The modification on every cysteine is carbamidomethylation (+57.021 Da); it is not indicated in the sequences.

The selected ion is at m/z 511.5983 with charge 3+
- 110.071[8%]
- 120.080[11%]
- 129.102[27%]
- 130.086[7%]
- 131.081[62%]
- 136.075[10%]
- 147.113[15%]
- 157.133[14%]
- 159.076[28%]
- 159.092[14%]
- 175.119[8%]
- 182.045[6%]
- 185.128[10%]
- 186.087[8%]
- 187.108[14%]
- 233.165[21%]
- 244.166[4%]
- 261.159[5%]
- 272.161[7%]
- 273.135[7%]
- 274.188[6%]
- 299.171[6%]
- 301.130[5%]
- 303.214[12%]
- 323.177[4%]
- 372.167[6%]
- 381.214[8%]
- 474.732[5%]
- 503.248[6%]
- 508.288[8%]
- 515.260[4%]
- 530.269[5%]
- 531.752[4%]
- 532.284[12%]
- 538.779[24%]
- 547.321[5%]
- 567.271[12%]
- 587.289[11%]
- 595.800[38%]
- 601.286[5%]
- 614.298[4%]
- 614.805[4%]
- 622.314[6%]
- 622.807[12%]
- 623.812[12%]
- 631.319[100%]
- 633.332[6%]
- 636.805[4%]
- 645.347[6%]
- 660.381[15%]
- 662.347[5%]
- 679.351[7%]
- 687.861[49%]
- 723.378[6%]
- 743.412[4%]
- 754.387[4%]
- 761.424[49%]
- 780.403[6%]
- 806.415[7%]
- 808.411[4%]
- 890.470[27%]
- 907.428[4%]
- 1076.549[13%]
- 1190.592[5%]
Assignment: SAIANWETKNDRK (99%)
Modified residues: none | Theoretical neutral mass: 1531.7743 Da | Intensity explained: 75% | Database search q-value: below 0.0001 | Species: Prevotella intermedia | Measured neutral mass: 1531.773 Da | Stretches of unproven order: N10-D11
Ion assignments:
- 129.102: y1-H2O
- 130.086: y1-NH3
- 131.081: a2
- 147.113: y1
- 157.133: int AI-CO
- 159.076: b2
- 159.092: immonium W
- 185.128: int AI
- 186.087: int AN
- 244.166: a3
- 272.161: b3
- 273.135: int NW-CO
- 299.171: int IAN
- 301.130: int NW
- 303.214: y2
- 372.167: int ANW
- 381.214: y6(2+)
- 515.260: y4-NH3
- 530.269: y8-NH3(2+)
- 532.284: y4
- 538.779: y8(2+)
- 587.289: y9-NH3(2+)
- 595.800: y9(2+)
- 622.314: y10-H2O(2+)
- 622.807: y10-NH3(2+)
- 631.319: y10(2+)
- 660.381: y5
- 679.351: y11-NH3(2+)
- 687.861: y11(2+)
- 723.378: y12(2+)
- 743.412: y6-H2O
- 761.424: y6
- 890.470: y7
- 1076.549: y8
- 1190.592: y9

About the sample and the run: Species: Prevotella intermedia ATCC 25611 = DSM 20706. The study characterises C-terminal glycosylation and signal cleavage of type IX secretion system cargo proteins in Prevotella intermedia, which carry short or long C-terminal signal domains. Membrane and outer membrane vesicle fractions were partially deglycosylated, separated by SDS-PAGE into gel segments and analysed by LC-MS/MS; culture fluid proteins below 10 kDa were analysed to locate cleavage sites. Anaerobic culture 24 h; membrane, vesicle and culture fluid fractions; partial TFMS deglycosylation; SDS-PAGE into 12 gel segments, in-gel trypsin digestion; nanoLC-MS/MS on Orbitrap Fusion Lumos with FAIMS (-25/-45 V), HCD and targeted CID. Experimental condition: strain: ATCC 25611; medium: brain-heart infusion and tryptic soy broth with hemin, vitamin K and cysteine; time: 24 h growth. Protease for the digest: trypsin. Instrument for these spectra: Orbitrap Fusion Lumos.